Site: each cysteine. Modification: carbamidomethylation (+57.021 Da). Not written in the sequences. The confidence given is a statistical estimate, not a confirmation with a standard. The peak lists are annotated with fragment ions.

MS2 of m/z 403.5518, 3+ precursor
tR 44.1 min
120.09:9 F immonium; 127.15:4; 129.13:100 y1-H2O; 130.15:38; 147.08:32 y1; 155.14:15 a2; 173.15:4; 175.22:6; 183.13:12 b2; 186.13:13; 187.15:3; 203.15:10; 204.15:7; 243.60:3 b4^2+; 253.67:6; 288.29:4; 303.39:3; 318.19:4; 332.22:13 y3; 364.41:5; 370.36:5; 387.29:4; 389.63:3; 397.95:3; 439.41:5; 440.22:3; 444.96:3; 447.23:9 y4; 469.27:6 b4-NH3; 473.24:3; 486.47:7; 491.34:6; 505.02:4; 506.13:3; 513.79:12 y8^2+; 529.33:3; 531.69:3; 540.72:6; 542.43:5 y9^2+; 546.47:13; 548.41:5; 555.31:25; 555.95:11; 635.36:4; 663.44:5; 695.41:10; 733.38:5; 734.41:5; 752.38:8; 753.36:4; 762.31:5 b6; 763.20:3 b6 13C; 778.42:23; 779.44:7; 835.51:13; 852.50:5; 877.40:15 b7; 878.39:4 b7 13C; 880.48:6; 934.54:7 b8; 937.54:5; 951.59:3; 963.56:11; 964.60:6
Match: [+26.0157]-VGFRFEDGKK (highly likely, 85%)
Precursor error: -1.1 ppm
Matched intensity: 42%

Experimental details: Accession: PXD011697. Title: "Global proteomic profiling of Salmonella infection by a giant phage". The biological material was derived from Salmonella phage SPN3US. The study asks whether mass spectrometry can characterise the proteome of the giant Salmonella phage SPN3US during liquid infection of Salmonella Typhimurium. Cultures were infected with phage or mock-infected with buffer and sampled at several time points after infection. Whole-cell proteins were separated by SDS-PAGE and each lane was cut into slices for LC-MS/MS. Recorded for this sample: material: cells; medium: M9CA medium with glucose. The protein sample was treated with trypsin for digestion. Instrument of acquisition: Orbitrap Fusion Lumos. Expect fragment mass errors of up to 0.5 m/z.